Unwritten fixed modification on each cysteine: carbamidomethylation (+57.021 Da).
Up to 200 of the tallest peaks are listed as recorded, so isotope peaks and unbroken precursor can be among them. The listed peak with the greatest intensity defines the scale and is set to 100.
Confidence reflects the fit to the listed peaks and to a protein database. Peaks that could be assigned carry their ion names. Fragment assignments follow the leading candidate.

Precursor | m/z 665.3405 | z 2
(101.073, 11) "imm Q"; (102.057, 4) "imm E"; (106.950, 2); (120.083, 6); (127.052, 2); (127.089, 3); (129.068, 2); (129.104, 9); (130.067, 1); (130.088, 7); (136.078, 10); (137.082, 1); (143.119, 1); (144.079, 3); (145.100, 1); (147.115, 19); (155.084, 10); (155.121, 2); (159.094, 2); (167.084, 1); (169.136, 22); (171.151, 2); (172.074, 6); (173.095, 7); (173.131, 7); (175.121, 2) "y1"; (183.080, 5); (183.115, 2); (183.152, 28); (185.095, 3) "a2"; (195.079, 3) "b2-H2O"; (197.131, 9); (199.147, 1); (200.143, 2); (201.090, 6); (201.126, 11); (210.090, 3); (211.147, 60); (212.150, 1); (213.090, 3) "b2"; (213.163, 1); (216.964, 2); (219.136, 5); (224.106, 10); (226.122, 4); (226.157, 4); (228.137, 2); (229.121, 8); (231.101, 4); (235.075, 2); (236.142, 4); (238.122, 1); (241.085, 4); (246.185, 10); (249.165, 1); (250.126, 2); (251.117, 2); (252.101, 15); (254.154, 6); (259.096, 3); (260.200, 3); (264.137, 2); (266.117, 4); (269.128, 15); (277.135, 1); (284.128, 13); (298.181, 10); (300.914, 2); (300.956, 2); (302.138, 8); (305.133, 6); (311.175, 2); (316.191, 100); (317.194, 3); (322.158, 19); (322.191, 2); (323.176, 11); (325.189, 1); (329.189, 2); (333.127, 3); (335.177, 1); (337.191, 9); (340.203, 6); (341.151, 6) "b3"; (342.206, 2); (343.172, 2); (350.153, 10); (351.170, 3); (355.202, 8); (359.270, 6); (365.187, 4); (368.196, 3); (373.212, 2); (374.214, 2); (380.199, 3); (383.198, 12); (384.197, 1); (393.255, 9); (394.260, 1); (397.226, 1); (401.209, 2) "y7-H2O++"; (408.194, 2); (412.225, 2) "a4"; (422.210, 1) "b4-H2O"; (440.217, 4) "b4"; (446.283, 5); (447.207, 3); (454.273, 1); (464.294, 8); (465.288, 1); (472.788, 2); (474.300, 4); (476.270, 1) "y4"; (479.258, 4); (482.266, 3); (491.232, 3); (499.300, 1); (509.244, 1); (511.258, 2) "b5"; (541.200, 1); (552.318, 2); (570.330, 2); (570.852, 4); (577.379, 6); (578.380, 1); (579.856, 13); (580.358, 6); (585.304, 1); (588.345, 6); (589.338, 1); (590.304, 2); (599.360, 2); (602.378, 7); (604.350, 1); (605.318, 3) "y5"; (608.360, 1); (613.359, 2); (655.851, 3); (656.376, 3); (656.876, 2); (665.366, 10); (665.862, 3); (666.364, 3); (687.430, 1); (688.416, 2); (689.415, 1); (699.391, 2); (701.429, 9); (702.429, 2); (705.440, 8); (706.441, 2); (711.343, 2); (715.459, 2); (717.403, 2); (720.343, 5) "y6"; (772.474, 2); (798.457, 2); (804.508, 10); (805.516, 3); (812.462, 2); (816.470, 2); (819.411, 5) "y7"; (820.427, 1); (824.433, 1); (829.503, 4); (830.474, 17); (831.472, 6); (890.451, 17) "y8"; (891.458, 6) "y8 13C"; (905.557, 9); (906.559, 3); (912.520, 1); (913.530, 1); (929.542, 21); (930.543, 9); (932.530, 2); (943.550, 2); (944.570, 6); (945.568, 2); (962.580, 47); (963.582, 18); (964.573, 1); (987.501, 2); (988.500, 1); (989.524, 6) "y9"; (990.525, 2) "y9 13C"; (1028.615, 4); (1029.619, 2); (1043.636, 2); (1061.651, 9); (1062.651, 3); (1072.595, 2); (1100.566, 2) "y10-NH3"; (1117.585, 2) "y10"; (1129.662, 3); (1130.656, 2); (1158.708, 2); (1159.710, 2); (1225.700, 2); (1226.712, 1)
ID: DPQVAVDELMGR, probable
Formula: C55H92N16O20S | Calculated monoisotopic mass: 1328.6395 Da | Backbone bonds with an ion: 8 of 11 | Source protein: Glycerol-3-phosphate dehydrogenase [NAD(P)+] (gpsA, A0A291C1L3) | Location: 318-329 | Observed mass: 1328.666 Da
Likely co-fragmented peptide: NGPVGTVQLAFVK (2+, m/z 665.39): y1 147.115, b2 172.074, y2 246.185, b3 269.128, b4 368.196, y3 393.255, y4 464.294, y5 577.379, y6 705.440, y7 804.508, y8 905.557, y9 962.580, y10 1061.651, y11 1158.708

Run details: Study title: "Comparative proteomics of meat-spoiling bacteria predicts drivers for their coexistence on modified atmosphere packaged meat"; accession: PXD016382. The sample: material: bacterial cells; medium: meat simulation medium; time: exponential growth phase. The digesting enzyme was trypsin. Mass spectrometer: Q Exactive HF-X. Fragmentation method: HCD.